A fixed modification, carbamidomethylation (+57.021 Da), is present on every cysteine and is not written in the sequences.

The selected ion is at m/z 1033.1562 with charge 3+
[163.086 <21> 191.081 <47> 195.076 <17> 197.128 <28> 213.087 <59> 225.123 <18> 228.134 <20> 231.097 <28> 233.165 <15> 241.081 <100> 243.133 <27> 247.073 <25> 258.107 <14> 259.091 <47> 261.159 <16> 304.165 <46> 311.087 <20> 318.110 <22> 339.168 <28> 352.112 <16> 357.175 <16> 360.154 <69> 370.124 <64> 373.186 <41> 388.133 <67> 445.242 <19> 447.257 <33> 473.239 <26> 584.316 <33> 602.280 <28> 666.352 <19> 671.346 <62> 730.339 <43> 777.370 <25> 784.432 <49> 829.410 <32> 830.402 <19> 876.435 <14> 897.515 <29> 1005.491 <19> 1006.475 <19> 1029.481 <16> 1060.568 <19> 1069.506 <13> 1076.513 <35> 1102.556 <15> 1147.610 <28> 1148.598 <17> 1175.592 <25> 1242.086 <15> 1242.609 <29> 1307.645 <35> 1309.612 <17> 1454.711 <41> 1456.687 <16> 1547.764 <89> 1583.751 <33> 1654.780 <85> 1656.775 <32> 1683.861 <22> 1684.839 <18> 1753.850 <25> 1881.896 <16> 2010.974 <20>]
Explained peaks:
int PD 213.087
int EL-H2O 225.123
int LN 228.134
a2 231.097
int FI-CO 233.165
b2-H2O 241.081
int EL 243.133
int EQ 258.107
b2 259.091
int FI 261.159
int ELN-H2O 339.168
int ELN 357.175
int PDF 360.154
b3-H2O 370.124
b3 388.133
y4 447.257
int PDFI 473.239
y5 584.316
int PDFIE 602.280
y6 671.346
int PDFIEQ 730.339
y7 784.432
y8 897.515
y9 1060.568
y10 1147.610
y21++ 1242.086
y11 1307.645
y12 1454.711
y13 1583.751
y14 1654.780
y15 1753.850
y16 1881.896
y17 2010.974
Leading candidate: EEELNPDFIEQVAEFCSYILSHSNVK
P(correct): 99%
Other possibilities: n/a
Modifications: only the fixed ones
Mass error: +2.6 ppm
Intensity explained: 60%
Backbone bonds with an ion: 17 of 25
Protein: Guanylate-binding protein 2 (GBP2, P32456)
Location: 253-278

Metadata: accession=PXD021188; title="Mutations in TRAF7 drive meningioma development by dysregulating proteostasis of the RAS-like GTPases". The origin of the sample is Homo sapiens. Experimental condition: material: primary meningeal cells; extract: tryptic digest, total proteome. The protease used was trypsin. Measured on Q Exactive HF.